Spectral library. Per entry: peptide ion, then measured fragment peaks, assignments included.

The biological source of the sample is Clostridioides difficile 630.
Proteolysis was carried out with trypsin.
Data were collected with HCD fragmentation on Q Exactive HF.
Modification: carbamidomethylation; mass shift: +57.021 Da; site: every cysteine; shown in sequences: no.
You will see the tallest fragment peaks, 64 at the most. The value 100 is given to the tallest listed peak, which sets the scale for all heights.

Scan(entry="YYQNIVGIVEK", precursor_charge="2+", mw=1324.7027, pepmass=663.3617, peakList=[(101.072,10,"immonium Q"),(119.050,3),(120.081,6),(129.103,22,"y1-H2O"),(130.087,6,"y1-NH3"),(136.064,2),(136.076,100,"immonium Y"),(136.085,2),(136.088,2),(143.118,2,"internal GI-CO"),(147.113,13,"y1"),(171.114,3,"internal GI"),(181.097,5),(186.124,2),(200.140,2,"internal NI-CO"),(201.124,3,"internal VE-CO"),(210.433,8),(226.083,2),(228.135,6,"internal NI"),(229.118,5,"internal VE"),(240.134,5),(243.110,8,"internal QN"),(258.145,10,"y2-H2O"),(270.181,7,"internal IVG"),(276.156,10,"y2"),(286.141,2),(292.129,8,"internal YQ"),(299.139,53,"a2"),(305.977,2),(311.171,3),(314.169,4),(315.129,5),(327.135,10,"b2"),(339.166,5),(356.193,5,"internal QNI"),(375.224,17,"y3"),(384.227,4,"internal NIVG"),(406.174,5,"internal YQN"),(443.224,3),(455.191,3,"b3"),(460.221,5),(478.232,3),(488.307,5,"y4"),(491.288,5,"y9-H2O^2+"),(495.259,7),(497.308,5),(506.301,2),(512.283,2),(545.330,26,"y5"),(569.234,3,"b4"),(618.289,2),(625.365,2),(635.321,2),(644.400,31,"y6"),(645.298,8),(646.285,5),(757.489,9,"y7"),(787.381,6),(871.528,18,"y8"),(913.535,2),(982.555,13,"y9-NH3"),(999.588,13,"y9"),(1000.579,3),(1010.584,2)])
Confidence: firm, 99%

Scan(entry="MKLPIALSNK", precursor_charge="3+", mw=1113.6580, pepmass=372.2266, peakList=[(104.053,19,"immonium M"),(115.087,15),(129.103,100,"y1-H2O"),(130.087,12,"y1-NH3"),(147.113,25,"y1"),(157.061,3),(157.134,26),(183.149,31),(185.129,16),(197.166,3),(197.644,10),(202.083,7),(209.104,3),(211.145,8),(221.646,36),(224.176,7),(226.119,20),(242.187,4),(244.129,13,"y2-NH3"),(252.172,10),(254.151,11),(254.188,10),(260.143,19,"b2"),(261.156,35,"y2"),(269.979,10),(270.181,11),(278.187,25),(282.181,4,"internal PIA"),(285.010,34),(286.010,75),(287.007,4),(295.142,3),(296.233,3),(305.984,4),(311.179,8),(313.149,13),(330.175,4,"y3-H2O"),(331.160,13,"y3-NH3"),(339.241,11,"internal KLP"),(340.169,3),(348.188,85,"y3"),(348.236,4),(355.070,4),(355.216,24,"b3-H2O"),(356.071,95),(357.068,4),(357.192,5),(367.233,35),(424.331,13),(438.272,8),(441.290,10),(443.265,8,"y4-H2O"),(444.260,14),(461.272,49,"y4"),(470.280,28,"b4"),(471.277,3),(480.319,7),(523.366,3),(532.309,82,"y5"),(541.320,7),(551.356,4),(583.363,8,"b5"),(654.404,8,"b6"),(742.448,10,"y7")])
Confidence: firm, 99%